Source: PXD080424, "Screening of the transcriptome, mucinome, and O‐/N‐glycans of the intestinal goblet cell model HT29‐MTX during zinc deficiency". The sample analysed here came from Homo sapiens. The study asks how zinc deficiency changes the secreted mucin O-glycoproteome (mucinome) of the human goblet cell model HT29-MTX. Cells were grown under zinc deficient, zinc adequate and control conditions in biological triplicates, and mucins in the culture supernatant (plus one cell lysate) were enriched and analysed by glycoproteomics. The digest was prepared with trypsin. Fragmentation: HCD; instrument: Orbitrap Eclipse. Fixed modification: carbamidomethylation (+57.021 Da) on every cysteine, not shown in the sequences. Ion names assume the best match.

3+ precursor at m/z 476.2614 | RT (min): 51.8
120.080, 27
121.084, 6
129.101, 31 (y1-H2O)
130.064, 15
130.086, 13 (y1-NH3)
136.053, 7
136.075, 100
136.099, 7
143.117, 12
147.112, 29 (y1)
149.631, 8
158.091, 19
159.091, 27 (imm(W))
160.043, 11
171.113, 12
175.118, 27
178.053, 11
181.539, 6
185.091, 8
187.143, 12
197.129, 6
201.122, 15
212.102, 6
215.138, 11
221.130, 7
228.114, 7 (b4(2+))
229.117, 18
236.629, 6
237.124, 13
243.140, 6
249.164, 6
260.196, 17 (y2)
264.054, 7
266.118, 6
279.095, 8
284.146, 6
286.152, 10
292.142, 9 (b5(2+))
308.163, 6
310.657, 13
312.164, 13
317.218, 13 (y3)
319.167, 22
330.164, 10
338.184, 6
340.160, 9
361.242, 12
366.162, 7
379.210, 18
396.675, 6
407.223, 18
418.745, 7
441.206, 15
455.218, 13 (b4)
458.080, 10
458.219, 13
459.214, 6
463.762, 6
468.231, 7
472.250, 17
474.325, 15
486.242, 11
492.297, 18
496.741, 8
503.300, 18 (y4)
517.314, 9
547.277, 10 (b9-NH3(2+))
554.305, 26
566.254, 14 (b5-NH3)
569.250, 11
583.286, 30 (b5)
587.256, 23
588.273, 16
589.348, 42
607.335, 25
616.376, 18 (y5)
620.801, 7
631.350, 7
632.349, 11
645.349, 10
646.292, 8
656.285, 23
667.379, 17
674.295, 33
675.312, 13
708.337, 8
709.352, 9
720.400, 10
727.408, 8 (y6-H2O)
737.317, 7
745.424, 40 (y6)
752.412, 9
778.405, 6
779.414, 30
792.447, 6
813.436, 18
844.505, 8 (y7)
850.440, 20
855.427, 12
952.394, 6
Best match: KDPNQVELWGLK
Probability correct: 99%
Elemental formula: C65H103N17O19
Theoretical neutral mass: 1425.7616 Da
Mass error: +0.5 ppm
Explained intensity: 21%
Bonds covered: 8 of 11
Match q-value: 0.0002
From protein: Kunitz-type protease inhibitor 1 (SPINT1, O43278)
Protein's organism: Homo sapiens
Precursor neutral mass: 1425.762 Da
Stretches of unproven order: K1-N4